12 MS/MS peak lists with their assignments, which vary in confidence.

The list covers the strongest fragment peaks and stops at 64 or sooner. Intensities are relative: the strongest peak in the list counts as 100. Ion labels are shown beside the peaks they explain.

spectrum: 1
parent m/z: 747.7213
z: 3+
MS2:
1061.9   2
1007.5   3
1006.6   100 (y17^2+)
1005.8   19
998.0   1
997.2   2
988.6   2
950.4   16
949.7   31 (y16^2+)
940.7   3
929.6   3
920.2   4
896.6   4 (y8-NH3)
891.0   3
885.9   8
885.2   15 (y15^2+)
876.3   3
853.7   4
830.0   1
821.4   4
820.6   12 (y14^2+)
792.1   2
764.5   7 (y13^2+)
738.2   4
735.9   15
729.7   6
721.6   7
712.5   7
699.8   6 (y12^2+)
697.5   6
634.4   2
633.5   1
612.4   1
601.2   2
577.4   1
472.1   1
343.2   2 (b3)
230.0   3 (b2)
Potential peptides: {"TQLEELEDELQATEDAK(+4.03)LR(+6.02)": "strong"}
Bond coverage: 6 of 18; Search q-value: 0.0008

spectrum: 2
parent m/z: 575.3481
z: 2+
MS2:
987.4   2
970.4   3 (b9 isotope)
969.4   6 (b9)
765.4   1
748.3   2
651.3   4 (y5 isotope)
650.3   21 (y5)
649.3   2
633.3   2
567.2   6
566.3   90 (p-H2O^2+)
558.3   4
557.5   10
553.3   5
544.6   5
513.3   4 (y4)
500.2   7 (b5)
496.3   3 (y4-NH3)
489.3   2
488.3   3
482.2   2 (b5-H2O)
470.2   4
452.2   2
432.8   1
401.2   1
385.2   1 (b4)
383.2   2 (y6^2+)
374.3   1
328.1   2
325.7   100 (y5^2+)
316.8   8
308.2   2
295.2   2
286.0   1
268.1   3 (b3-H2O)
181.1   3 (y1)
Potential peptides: {"ATLVDHGIR(+6.02)R(+6.02)": "very strong"}
Bond coverage: 4 of 9; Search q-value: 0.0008; Organism: Homo sapiens

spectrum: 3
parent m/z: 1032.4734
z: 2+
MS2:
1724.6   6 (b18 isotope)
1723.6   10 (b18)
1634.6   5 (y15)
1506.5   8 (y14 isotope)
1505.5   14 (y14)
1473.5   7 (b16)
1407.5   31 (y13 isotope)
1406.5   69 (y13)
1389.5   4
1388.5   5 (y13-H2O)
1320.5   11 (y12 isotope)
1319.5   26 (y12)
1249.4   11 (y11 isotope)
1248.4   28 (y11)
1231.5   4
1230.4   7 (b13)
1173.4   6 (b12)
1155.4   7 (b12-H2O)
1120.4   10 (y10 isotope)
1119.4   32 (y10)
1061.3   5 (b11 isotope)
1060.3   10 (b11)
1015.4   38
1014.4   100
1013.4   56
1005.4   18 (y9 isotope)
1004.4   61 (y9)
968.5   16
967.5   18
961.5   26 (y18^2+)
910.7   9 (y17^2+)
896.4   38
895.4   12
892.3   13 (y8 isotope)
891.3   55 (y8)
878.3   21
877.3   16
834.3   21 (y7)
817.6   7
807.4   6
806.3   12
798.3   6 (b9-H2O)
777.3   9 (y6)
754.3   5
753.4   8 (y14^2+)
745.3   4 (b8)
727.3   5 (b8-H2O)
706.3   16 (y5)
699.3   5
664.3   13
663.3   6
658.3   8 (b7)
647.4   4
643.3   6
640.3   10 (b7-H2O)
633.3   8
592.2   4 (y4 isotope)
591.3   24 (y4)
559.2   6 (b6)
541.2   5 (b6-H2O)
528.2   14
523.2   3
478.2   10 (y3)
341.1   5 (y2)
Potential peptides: {"AATGEEVSAEDLGGADLHC(+57.02)R(+6.02)": "very strong"}
Bond coverage: 16 of 19; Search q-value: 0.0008; Organism: Homo sapiens

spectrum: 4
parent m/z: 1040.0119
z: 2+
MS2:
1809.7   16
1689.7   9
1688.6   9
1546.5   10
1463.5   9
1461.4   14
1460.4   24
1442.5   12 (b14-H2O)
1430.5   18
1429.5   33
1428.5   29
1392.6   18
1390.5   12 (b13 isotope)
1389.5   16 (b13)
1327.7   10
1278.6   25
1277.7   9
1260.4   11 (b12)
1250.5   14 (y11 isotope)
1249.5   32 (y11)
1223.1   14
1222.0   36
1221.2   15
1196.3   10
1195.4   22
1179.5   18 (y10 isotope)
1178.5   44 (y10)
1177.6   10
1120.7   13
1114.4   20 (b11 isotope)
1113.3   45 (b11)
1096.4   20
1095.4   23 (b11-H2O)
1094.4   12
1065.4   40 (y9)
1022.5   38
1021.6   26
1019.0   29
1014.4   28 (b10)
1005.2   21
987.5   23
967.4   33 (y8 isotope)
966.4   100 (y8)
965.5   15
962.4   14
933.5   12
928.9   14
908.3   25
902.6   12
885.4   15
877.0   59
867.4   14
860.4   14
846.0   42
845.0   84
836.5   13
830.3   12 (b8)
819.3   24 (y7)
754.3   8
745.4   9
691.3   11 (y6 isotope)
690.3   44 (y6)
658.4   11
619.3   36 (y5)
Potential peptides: {"AEDNADTLALVFEAPNQEK(+4.03)": "strong"}
Bond coverage: 7 of 18; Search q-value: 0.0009; Organism: Homo sapiens

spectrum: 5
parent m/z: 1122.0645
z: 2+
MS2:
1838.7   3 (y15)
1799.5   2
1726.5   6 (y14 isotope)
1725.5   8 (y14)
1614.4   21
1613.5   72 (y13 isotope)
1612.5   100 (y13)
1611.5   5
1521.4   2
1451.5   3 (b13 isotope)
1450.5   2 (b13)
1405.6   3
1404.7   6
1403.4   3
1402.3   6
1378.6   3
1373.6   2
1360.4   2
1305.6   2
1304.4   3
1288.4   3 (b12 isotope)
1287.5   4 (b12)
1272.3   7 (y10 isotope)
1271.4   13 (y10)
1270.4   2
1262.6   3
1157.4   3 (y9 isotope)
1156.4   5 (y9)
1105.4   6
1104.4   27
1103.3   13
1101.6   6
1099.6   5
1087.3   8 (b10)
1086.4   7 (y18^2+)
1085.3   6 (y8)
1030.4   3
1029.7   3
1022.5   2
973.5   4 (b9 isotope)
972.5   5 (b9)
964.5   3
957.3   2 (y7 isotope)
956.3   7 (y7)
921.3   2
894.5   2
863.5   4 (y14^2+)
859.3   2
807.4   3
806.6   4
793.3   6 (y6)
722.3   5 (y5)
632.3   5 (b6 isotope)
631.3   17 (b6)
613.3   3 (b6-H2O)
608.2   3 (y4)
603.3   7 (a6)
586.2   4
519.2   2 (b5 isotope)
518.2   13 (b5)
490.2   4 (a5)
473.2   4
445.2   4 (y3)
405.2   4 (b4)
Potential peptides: {"AIGYLIPLMDAEYANYYTR(+6.02)": "very strong"}
Bond coverage: 12 of 18; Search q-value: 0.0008; Organism: Homo sapiens

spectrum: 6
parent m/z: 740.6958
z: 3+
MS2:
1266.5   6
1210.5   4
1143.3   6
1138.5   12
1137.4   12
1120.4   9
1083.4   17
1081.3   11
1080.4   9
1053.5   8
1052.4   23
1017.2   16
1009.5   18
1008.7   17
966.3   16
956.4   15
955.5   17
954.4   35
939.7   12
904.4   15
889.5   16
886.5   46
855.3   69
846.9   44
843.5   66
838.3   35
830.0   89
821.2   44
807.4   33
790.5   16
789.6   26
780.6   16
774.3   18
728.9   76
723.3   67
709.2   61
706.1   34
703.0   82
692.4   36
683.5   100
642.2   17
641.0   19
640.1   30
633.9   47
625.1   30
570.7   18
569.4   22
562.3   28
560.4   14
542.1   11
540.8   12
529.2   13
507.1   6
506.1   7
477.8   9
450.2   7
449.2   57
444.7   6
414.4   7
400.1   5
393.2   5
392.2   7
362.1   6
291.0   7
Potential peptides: none found

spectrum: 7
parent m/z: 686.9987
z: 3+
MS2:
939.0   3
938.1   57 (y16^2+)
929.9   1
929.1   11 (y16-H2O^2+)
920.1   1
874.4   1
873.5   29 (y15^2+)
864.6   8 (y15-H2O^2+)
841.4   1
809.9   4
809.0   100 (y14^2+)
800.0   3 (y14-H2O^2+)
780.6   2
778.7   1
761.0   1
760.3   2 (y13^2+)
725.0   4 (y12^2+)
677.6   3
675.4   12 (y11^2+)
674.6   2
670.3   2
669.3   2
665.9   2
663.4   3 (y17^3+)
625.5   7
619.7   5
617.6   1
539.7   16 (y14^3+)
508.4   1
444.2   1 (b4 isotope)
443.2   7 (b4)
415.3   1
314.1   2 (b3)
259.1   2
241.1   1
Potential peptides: {"ALEEPAVDM(+31.99)LHTVTDMVR": "moderate", "ALEEPAVDMLHTVTDM(+31.99)VR": "very weak"}
Organism: Homo sapiens

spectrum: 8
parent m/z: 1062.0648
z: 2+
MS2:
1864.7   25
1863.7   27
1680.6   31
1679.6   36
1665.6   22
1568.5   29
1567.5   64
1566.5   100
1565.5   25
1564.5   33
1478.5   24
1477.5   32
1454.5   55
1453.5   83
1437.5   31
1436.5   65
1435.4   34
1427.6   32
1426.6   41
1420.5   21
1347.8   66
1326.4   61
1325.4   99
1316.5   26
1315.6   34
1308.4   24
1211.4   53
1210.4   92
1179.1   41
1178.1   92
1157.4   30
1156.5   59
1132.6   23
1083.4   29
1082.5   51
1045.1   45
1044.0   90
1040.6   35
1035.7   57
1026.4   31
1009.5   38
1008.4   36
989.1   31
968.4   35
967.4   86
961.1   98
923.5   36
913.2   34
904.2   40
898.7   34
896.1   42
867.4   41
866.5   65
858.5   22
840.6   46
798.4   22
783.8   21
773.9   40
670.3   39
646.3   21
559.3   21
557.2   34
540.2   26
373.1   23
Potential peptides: no confident match

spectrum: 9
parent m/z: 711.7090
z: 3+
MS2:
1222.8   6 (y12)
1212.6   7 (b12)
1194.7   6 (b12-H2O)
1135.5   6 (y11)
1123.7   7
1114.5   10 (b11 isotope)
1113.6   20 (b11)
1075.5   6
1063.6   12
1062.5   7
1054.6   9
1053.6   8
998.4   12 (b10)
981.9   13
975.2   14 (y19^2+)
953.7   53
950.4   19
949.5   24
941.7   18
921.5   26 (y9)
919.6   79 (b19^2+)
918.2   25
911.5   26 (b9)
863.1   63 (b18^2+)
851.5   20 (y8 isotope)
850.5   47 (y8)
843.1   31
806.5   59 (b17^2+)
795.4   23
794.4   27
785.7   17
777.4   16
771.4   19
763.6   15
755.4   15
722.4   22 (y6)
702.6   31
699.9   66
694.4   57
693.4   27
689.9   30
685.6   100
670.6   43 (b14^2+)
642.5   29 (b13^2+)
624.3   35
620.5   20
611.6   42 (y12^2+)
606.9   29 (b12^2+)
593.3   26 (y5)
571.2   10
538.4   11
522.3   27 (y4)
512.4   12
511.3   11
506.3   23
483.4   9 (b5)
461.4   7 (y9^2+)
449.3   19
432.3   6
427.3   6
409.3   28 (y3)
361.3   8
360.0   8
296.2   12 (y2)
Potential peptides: {"ALINADELASDVAGAEALLDR(+6.02)": "very strong"}
Bond coverage: 13 of 20; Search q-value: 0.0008; Organism: Homo sapiens

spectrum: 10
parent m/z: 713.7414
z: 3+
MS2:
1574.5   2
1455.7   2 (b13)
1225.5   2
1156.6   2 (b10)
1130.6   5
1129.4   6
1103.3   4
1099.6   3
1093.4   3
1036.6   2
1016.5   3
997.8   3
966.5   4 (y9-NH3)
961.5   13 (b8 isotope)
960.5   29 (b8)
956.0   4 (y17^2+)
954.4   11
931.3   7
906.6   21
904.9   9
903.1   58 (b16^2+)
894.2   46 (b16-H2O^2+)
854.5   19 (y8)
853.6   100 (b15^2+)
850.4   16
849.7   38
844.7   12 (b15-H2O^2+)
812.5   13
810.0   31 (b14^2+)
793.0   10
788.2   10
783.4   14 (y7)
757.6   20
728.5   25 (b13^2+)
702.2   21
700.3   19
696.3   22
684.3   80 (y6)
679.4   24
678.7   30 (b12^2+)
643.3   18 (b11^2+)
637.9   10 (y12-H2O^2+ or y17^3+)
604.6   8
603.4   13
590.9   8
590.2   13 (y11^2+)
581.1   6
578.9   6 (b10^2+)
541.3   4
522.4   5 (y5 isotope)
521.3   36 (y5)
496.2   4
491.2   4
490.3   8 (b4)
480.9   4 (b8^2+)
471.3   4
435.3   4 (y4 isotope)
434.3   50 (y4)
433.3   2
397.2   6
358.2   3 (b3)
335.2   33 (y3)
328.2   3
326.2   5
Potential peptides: {"DLEK(+4.03)PFLLPVEAVYSVPGR(+6.02)": "very strong"}
Bond coverage: 11 of 18; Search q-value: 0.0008; Organism: Homo sapiens

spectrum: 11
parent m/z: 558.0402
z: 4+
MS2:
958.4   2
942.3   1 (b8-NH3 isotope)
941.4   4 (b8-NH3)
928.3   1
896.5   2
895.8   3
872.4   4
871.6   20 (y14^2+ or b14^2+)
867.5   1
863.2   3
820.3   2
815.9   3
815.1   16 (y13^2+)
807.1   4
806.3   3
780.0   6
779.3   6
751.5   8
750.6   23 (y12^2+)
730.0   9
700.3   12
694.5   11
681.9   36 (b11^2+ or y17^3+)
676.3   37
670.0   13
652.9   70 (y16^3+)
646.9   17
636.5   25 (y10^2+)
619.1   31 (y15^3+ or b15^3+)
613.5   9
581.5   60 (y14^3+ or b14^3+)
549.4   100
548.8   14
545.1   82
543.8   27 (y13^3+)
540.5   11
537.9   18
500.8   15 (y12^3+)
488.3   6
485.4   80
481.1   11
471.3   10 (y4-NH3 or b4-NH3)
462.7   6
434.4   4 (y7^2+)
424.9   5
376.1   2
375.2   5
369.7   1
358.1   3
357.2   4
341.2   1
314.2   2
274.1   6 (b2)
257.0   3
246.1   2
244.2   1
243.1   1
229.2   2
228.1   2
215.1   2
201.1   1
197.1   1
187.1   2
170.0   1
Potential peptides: {"WSTIIENNFQEGH(+57.02)KILSR": "very weak", "WSTIIENNFQEGHK(+57.02)ILSR": "very weak"}

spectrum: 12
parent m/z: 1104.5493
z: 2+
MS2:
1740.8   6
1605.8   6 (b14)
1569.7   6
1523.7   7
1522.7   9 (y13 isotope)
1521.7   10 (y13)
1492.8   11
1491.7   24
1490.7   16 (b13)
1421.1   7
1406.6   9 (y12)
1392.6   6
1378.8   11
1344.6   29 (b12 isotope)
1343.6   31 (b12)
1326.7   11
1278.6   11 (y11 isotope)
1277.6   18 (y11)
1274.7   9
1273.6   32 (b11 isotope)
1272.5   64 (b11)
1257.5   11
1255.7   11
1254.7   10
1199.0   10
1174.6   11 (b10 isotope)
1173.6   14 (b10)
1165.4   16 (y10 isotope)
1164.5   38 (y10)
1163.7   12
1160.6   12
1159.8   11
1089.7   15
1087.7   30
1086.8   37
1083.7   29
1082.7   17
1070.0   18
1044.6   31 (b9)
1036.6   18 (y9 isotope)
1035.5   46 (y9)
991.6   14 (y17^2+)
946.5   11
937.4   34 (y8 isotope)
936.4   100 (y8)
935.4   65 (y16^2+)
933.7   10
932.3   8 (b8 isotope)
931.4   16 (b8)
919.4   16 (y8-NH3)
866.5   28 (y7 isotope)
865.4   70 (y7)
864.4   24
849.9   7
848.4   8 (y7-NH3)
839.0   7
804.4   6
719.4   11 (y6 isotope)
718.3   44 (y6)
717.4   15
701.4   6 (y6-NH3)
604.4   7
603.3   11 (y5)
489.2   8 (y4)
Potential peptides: {"LLLEAM(+15.99)DELEVAFN(+0.98)NTNVR": "moderate", "LLLEAM(+15.99)DELEVAFNN(+0.98)TNVR": "very weak"}
Organism: Homo sapiens

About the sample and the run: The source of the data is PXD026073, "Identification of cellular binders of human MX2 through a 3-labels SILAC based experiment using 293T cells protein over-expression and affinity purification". Taxonomy: Homo sapiens. Digestion of the proteins employed trypsin. What were the spectra measured on? LTQ Orbitrap Velos. MS2 resolution: low (0.5 m/z tolerance).